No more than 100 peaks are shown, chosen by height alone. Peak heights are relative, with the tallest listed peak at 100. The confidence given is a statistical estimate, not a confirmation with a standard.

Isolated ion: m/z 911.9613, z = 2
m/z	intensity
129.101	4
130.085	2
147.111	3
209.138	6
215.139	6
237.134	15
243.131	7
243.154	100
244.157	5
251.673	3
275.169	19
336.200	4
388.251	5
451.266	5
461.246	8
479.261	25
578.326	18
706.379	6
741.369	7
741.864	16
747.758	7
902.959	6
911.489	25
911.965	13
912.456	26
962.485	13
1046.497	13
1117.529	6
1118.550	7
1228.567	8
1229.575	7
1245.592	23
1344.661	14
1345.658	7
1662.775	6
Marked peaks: y1 +K at 147.111; y3 +GA at 275.169; y4 +I at 388.251; y10 at 1046.497; y11 +A at 1117.529; y12 +Q at 1245.592; y13 +V at 1344.661; y14++ +H at 741.369; b2 +EI at 243.131; b4 +VH at 479.261; b5 +V at 578.326; b6 +Q at 706.379; b9 +AGQ at 962.485; y1-H2O at 129.101; y1-NH3 at 130.085; y12-NH3 at 1228.567; b4-H2O at 461.246; b10-H2O at 1118.550; a2 at 215.139; a4 at 451.266; prec-H2O++ at 902.959; int. VH-CO at 209.138; int. VH at 237.134; int. VHV at 336.200; y12-NH3 13C at 1229.575; y13 13C at 1345.658
Proposed sequence: EIVHVQAGQC(pam)GNQIGAK [likely]

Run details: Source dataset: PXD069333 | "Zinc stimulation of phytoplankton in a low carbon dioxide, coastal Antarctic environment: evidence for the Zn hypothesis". Experimental condition: organism: marine phytoplankton community (marine metagenome); material: seawater particulate biomass on GFF filter; setting: coastal Antarctic surface ocean, shipboard incubation; treatment: iron. The peptides come from proteins digested with trypsin. Measurements were performed with Orbitrap Fusion as the instrument.